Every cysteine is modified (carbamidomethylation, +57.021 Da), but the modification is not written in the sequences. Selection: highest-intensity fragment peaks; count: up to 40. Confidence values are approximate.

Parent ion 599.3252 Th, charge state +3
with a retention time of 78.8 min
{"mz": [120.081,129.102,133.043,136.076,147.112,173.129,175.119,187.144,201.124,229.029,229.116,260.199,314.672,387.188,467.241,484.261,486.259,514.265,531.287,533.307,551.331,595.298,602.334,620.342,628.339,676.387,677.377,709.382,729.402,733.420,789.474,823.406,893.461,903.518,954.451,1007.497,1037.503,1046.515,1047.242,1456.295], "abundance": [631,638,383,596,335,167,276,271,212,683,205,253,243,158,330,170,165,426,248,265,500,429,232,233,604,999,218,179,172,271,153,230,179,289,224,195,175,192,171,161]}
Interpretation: KFSAVSLCNISTEVLK, probability 99%
Mods: only the fixed ones
Formula: C79H134N20O25S
Error: -0.7 ppm
Intensity explained: 46%
Backbone bonds with an ion: 8 of 15
Source protein: Rab effector MyRIP (MYRIP, Q8NFW9)
Position in protein: 636-651
Order not fixed by the main ion series: K1-V5, S11-V14
Peaks accounted for: 147.112 [y1] | 260.199 [y2] | 676.387 [y6] | 789.474 [y7] | 903.518 [y8] | 533.307 [b5] | 620.342 [b6] | 733.420 [b7] | 893.461 [b8] | 1007.497 [b9] | 129.102 [y1-H2O] | 1046.515 [y9-NH3] | 602.334 [b6-H2O] | 595.298 [b11-H2O(2+)] | 120.081 [Imm-F] | 133.043 [Imm-C(cam)]

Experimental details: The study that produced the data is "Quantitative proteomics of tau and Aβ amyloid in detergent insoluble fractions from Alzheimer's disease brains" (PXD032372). The sample was prepared from Homo sapiens. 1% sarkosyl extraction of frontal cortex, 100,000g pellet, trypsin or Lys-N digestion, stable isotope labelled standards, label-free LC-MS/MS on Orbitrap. The sample: material: frontal cortex; clinical group: Alzheimer's disease. Digested with trypsin. Data were collected with HCD fragmentation on Orbitrap Eclipse.